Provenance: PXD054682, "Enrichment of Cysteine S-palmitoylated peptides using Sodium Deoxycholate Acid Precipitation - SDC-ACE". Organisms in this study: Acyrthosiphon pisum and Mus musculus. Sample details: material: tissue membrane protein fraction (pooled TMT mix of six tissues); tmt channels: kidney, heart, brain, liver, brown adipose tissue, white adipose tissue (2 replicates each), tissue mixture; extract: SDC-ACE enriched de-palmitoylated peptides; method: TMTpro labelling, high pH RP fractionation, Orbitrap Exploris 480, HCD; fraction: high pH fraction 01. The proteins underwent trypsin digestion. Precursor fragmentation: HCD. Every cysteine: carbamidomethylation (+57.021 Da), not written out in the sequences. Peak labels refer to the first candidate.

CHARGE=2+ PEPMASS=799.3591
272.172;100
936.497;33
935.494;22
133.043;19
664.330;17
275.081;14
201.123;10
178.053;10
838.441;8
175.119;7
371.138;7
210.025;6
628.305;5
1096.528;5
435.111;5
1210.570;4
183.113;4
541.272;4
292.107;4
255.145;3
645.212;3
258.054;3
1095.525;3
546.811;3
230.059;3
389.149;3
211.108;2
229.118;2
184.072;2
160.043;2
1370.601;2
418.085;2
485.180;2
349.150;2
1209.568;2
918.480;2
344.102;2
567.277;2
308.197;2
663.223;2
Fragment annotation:
133.043,immonium C(cam)
175.119,y1
201.123,a2
211.108,b2-H2O
229.118,b2
255.145,y2-NH3
272.172,y2
275.081,internal CN
308.197,internal PPL
371.138,b3-H2O
389.149,b3
435.111,internal CNC
485.180,b4-H2O
541.272,y5
567.277,internal PLSGPD
628.305,y6
645.212,b5-H2O
663.223,b5
838.441,y8
935.494,y9
1095.525,y10
1209.568,y11
Peptide matches:
1. EVCNCPPLSGPDPR (almost certain)
Mods: only the fixed ones
Formula: C65H104N20O23S2
Precursor mass error: +0.7 ppm
Cleavages seen: 9 of 13
Source protein: Metalloendopeptidase OMA1, mitochondrial (Oma1, Q9D8H7)
Protein's organism: Mus musculus